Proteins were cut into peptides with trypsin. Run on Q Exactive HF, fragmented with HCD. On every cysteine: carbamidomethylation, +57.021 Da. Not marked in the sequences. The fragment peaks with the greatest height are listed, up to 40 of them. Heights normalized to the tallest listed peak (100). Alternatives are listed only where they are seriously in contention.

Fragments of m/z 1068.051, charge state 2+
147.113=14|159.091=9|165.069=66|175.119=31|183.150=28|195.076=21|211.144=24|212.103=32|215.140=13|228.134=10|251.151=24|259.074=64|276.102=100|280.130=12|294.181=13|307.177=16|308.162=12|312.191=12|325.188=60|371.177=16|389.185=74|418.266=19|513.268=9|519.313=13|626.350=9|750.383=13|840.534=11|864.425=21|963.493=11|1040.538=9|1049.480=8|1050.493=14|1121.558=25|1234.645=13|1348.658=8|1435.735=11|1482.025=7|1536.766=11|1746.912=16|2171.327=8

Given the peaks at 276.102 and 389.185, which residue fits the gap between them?
The spacing comes out at 113.083. That corresponds to leucine or isoleucine (L/I), residue mass 113.084.

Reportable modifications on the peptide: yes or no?
Yes, the peptide carries oxidation on M1.

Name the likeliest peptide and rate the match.
M(ox)QLPLTSNLGTVNCATTGIK, probability 99%

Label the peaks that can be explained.
147.113 = y1, 183.150 = int. LP-CO, 211.144 = int. LP, 212.103 = b2-CH4SO, 215.140 = int. LT, 228.134 = int. NL, 259.074 = b2-NH3, 276.102 = b2, 294.181 = int. PLT-H2O, 312.191 = int. PLT, 325.188 = b3-CH4SO, 371.177 = b3-H2O, 389.185 = b3, 418.266 = y4, 513.268 = int. PLTSN, 519.313 = y5, 626.350 = int. PLTSNL, 750.383 = y7, 864.425 = y8, 963.493 = y9, 1121.558 = y11, 1234.645 = y12, 1435.735 = y14, 1536.766 = y15, 1746.912 = y17

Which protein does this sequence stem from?
Uncharacterized protein (CHLRE_09g392867v5, A0A2K3DCH9), residues 2380 to 2399; it is shared, with other genes numbering 1.

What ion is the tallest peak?
The ion b2 accounts for m/z 276.102: the first 2 residues (MQ), charge 1+.

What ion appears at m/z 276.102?
The ion at m/z 276.102 is b2, corresponding to the first 2 residues (MQ), charge 1+.